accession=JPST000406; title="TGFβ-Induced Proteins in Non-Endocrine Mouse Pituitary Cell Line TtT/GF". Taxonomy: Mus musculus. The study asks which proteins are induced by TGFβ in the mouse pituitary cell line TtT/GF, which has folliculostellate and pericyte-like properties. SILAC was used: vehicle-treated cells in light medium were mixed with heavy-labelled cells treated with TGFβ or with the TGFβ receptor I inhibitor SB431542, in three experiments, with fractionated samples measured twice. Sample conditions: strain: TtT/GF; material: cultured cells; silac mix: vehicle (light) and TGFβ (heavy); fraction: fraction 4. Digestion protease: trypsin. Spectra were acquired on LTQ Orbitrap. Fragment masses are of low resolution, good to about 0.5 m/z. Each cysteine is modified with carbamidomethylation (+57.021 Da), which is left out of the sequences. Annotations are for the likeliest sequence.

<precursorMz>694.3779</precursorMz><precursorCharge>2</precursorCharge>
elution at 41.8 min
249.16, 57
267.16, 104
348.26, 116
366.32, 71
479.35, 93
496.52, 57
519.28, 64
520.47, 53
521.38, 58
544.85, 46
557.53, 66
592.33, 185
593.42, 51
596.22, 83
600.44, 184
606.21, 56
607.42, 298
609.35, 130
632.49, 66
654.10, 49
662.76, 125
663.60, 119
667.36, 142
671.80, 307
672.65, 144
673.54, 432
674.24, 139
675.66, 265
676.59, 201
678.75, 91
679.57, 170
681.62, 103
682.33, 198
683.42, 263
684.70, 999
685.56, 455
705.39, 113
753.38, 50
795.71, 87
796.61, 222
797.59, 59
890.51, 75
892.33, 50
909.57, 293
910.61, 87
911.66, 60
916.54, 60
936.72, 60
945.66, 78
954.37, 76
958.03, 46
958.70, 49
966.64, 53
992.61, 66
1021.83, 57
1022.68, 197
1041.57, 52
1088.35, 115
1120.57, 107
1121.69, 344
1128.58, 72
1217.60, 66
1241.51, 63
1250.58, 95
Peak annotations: b2-H2O 249.16, b2 267.16, b3-H2O 348.26, b3 366.32, b4 479.35, b5 592.33, b5 iso1 593.42, y5 596.22, y6 683.42, b6 705.39, y7 796.61, y7 iso1 797.59, y8 909.57, y8 iso1 910.61, b9 992.61, y9 1022.68, b10 1120.57, y10 1121.69, b11-H2O 1217.60
Top hit: HEVLLISAEQDK(+6)
Match confidence: 99%
Precursor error: -2.7 ppm | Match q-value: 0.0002 | Neutral mass: 1386.741 Da